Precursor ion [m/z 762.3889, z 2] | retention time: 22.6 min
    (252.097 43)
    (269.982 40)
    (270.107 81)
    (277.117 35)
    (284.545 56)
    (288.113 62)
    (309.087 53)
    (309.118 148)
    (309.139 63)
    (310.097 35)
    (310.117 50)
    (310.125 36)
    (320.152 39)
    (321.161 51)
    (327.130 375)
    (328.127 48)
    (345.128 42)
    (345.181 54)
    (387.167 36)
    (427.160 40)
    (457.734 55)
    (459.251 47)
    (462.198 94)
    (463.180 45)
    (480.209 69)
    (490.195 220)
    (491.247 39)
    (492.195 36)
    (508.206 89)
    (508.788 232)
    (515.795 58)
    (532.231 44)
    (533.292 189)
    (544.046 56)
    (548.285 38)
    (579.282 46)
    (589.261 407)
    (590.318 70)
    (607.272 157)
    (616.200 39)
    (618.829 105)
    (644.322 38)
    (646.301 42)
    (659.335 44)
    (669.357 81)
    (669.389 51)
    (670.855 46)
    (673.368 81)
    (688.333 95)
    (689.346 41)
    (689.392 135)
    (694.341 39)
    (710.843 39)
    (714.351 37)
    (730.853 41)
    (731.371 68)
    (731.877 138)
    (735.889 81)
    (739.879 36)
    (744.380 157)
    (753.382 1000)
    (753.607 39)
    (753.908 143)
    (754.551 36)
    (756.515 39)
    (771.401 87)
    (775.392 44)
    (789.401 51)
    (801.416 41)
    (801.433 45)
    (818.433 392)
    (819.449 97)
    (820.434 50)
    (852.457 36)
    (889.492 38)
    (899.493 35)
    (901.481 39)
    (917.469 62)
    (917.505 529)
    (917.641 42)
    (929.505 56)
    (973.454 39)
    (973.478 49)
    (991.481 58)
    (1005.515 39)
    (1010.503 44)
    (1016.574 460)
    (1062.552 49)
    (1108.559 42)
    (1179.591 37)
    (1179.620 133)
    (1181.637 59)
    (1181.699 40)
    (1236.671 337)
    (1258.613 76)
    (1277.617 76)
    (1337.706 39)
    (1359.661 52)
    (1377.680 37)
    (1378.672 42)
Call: [Carbamidomethyl]-ETGYVVERPSTTK - 45%; else E[Carbamidomethyl]TGYVVERPSTTK - 45%
Positional isomers that this scan does not fully resolve.
Assignments (best match): 270.107 is b2-H2O, 288.113 is b2, 327.130 is b3-H2O, 459.251 is y8 2+, 480.209 is a4, 490.195 is b4-H2O, 491.247 is int. YVVE, 508.206 is b4, 508.788 is y9 2+, 533.292 is y5, 579.282 is b10-H2O 2+, 589.261 is b5-H2O, 590.318 is y10 2+, 607.272 is b5, 618.829 is y11 2+, 669.357 is y12 2+, 688.333 is b6-H2O, 689.346 is b12 2+, 689.392 is y6, 753.382 is parent-H2O 2+, 801.416 is y7-NH3, 818.433 is y7, 899.493 is y8-H2O, 917.505 is y8, 973.478 is b8-H2O, 991.481 is b8, 1016.574 is y9, 1179.620 is y10, 1236.671 is y11, 1258.613 is b11-H2O, 1337.706 is y12, 1359.661 is b12-H2O, 1377.680 is b12, 1378.672 is b12 13C

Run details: Source organism: Homo sapiens. Conditions of this sample: strain: FreeStyle 293-F; material: cells; treatment: vehicle (DMSO); time: 10 min. For digestion, trypsin was used.